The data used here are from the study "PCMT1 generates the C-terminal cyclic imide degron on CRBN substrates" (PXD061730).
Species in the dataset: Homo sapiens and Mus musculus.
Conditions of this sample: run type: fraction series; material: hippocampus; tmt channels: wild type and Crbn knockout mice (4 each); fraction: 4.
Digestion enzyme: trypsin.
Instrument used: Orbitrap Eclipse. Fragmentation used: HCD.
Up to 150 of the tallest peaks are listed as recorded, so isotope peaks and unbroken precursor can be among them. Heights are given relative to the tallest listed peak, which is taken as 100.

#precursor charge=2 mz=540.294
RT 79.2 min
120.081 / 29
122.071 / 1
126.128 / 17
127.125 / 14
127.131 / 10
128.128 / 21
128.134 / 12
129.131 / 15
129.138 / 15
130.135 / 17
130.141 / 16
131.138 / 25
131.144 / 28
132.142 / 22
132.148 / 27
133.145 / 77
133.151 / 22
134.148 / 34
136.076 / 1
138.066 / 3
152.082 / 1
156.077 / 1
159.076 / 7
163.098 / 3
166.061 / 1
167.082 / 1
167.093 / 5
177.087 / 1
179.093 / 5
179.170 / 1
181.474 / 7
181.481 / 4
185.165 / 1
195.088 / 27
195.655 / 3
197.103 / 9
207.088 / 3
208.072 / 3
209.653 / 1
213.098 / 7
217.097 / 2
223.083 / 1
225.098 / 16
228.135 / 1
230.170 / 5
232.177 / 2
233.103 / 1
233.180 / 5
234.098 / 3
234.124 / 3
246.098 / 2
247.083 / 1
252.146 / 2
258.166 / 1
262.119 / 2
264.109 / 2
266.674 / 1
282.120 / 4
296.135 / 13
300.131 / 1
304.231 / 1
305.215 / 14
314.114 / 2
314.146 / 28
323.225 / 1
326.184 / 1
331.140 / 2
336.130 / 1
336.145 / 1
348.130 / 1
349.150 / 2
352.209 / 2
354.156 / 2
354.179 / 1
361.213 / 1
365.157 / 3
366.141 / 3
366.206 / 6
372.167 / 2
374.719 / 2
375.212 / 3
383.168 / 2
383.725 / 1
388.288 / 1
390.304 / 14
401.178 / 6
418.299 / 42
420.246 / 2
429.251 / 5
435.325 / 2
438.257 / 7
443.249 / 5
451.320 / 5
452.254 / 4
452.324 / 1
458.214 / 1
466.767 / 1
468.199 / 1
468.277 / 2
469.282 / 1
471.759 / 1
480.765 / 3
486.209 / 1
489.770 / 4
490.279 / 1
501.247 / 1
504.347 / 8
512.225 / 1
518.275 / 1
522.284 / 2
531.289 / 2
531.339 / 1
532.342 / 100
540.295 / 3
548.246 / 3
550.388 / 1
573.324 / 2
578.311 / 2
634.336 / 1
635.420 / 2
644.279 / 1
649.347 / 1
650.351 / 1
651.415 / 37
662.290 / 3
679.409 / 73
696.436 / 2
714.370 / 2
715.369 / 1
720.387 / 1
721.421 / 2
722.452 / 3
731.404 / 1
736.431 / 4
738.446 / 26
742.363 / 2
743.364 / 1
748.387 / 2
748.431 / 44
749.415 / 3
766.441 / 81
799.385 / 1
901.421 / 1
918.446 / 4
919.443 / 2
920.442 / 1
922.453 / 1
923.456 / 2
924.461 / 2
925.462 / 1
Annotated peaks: y(2) = 177.087, y(3) = 314.146, y(4) = 401.178, y(5) = 548.246, y(6) = 662.290, b(1) = 418.299, b(2) = 532.342, b(3) = 679.409, b(4) = 766.441, b(5)^2+ = 452.254, b(6)^2+ = 480.765, y(2)-H2O = 159.076, y(3)-H2O = 296.135, y(4)-H2O = 383.168, y(6)-H2O = 644.279, b(4)-H2O = 748.431, b(4)-NH3 = 749.415, b(5)-H2O^2+ = 443.249, b(6)-H2O^2+ = 471.759, a(1) = 390.304, a(2) = 504.347, a(3) = 651.415, a(4) = 738.446, precursor-H2O^2+ = 531.289, precursor^2+ = 540.295, int(HG-CO) = 167.093, int(HG) = 195.088, int(SH-CO) = 197.103, int(SH-H2O) = 207.088, int(SH) = 225.098, int(NF-CO) = 234.124, int(NF) = 262.119, int(SHG-H2O) = 264.109, int(SHG) = 282.120, int(NFS-H2O) = 331.140, int(NFS) = 349.150, int(FSH-H2O) = 354.156, int(FSH) = 372.167, int(NFSH) = 486.209, Imm-F = 120.081, cleaved tag = 305.215, tag reporter = 126.128, tag reporter = 127.125, tag reporter = 127.131, tag reporter = 128.128, tag reporter = 128.134, tag reporter = 129.131, tag reporter = 129.138, tag reporter = 130.135, tag reporter = 130.141, tag reporter = 131.138, tag reporter = 131.144, tag reporter = 132.142, tag reporter = 132.148, tag reporter = 133.145, tag reporter = 133.151, tag reporter = 134.148
Assignment: [TMTpro]-LNFSHGT
Assignment confidence: 98%
Elemental formula: C42[13C]7H75N11[15N]2O14
Theoretical neutral mass: 1078.5732 Da
Bonds covered: 6 of 6
Observed mass: 1078.573 Da
Termini: one end was not made by the enzyme